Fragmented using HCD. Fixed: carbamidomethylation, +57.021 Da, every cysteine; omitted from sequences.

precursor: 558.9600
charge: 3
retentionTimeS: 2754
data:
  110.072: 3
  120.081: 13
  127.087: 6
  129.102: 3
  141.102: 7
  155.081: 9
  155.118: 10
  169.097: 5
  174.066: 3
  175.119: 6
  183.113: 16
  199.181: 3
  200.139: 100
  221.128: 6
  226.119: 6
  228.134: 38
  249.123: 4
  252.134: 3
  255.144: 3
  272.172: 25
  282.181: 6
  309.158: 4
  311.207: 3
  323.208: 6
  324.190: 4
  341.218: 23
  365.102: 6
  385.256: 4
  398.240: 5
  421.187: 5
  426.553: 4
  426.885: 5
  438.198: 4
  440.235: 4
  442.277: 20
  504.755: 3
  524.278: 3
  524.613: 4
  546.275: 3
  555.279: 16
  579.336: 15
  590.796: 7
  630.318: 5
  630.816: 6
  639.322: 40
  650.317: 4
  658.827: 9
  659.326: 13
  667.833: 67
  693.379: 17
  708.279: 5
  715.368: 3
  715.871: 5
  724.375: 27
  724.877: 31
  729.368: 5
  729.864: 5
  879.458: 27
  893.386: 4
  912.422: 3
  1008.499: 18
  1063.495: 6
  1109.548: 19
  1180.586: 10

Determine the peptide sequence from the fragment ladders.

Precursor m/z 558.9600 at 3+ works out to 1673.858 Da neutral mass.

Here is the y series, read from the C-terminus and starting from water plus a proton (19.018):
y1 175.119: +156.101 = R
y2 272.172: +97.053 = P
y3 385.256: +113.084 = L/I
y4 442.277: +57.021 = G
y5 579.336: +137.059 = H
y6 693.379: +114.043 = N
y7 879.458: +186.079 = W
y8 1008.499: +129.041 = E
y9 1109.548: +101.049 = T
y10 1180.586: +71.038 = A
Between the last y ion and the whole peptide (MH+): 494.28 = residues left unassigned

Here is the b series, read from the N-terminus and starting from a proton (1.007):
b2 228.134: +227.127 = a gap that fits A + R, or L/I + N, or Q + V (order open)
b3 341.218: +113.084 = L/I
b4 398.240: +57.022 = G

Across the two ladders, b 398.240 to the complement of y 1180.586: 97.05 = P

Together the steps give (227.127 Da)LGPATEWNHGLPR, with each open stretch written as its mass. I and L are not distinguished.

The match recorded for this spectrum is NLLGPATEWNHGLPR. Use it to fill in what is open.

NL weighs 227.127, for the gap of 227.127.
Calculated mass 1673.864 Da; observed 1673.858 Da.

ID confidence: very high
Peaks accounted for: 200.139 is a2, 667.833 is y12++, 639.322 is y11++, 228.134 is b2, 724.877 is y13++ iso1, 724.375 is y13++, 879.458 is y7, 272.172 is y2, 341.218 is b3, 442.277 is y4, 1109.548 is y9, 1008.499 is y8, 693.379 is y6, 555.279 is y9++, 579.336 is y5, 659.326 is y12-NH3++, 1180.586 is y10, 155.081 is int GP, 658.827 is y12-H2O++, 141.102 is int PA-CO, 590.796 is y10++, 127.087 is int GP-CO, 323.208 is b3-H2O, 175.119 is y1, 226.119 is int GPA, 630.816 is y11-H2O++ iso1, 630.318 is y11-H2O++, 169.097 is int PA, 398.240 is b4, 385.256 is y3, 324.190 is b3-NH3, 440.235 is y7++, 110.072 is Imm-H, 255.144 is y2-NH3, 546.275 is y9-H2O++, 504.755 is y8++, 715.368 is y13-H2O++